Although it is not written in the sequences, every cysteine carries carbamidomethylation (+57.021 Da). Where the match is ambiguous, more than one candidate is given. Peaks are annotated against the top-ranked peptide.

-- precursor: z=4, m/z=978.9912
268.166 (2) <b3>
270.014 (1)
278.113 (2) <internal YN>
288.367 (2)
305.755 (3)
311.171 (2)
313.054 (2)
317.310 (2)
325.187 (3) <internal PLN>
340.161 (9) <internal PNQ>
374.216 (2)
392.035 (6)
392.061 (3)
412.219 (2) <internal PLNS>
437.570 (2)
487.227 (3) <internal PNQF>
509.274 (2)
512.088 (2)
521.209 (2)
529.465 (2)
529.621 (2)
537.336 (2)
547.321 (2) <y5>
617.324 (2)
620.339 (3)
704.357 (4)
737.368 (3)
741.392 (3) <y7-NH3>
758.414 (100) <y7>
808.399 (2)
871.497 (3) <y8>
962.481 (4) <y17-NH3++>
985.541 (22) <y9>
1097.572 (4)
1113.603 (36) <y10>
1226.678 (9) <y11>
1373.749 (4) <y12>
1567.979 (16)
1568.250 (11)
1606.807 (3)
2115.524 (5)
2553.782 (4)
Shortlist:
1. GLPLNSLNWYHNGMIVYNNPNQFIQNIPNTGITR (confidence 60%)
2. none of these (confidence 40%)
Neutral mass: 3911.936 Da

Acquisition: This one is from Schistosoma mansoni. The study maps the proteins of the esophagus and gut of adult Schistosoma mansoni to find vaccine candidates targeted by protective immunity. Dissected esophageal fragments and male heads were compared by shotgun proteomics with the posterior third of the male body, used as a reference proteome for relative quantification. Sample conditions: material: esophageal fragment; time: adult, 45 days after mouse infection. Enzymatic digestion was performed using trypsin.